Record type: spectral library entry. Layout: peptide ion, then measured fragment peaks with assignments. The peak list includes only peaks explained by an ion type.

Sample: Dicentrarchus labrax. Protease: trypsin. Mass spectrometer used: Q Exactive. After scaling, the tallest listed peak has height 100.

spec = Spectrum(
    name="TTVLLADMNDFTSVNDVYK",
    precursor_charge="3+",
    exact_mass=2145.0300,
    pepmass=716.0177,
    m_z=[925.462, 824.415, 284.160, 638.314, 185.092, 310.176, 302.171, 737.381, 415.255, 329.146, 230.077, 1072.532, 203.103, 361.117, 175.108, 213.159, 300.156, 528.339, 524.272, 219.080, 409.245, 416.177, 199.180, 185.165, 1187.563, 227.175, 510.327, 159.113, 476.145, 201.123, 387.260, 397.245, 581.367, 247.074, 326.244, 189.087, 314.208, 187.108, 1074.517, 171.077, 1054.518, 1301.599, 599.373],
    int=[100.0, 94.7, 72.0, 51.2, 46.3, 42.3, 35.9, 34.9, 32.3, 28.4, 26.7, 24.1, 22.5, 20.4, 19.9, 18.3, 18.1, 16.4, 16.1, 15.6, 15.4, 15.4, 15.2, 14.8, 14.3, 14.2, 14.1, 13.7, 13.1, 12.4, 11.1, 10.5, 10.4, 10.4, 8.6, 8.3, 8.3, 8.0, 8.0, 7.6, 7.4, 7.4, 7.3],
    assignment=["y8", "y7", "b3-H2O", "y5", "b2-H2O", "y2", "b3", "y6", "b4", "int(VND)", "int(ND)", "y9", "b2", "int(DMN)", "a2", "int(VL)", "int(LAD)", "b5", "y4", "int(DM-CO)", "y3", "int(SVND)", "int(LL-CO)", "int(VL-CO)", "y10", "int(LL)", "b5-H2O", "int(SV-CO)", "int(DMND)", "int(TV)", "a4", "b4-H2O", "b6-H2O", "int(DM)", "int(VLL)", "int(TS)", "int(TVL)", "int(SV)", "b10", "int(TS-H2O)", "y9-H2O", "y11", "b6"]
)
Assignment confidence: firm, 99%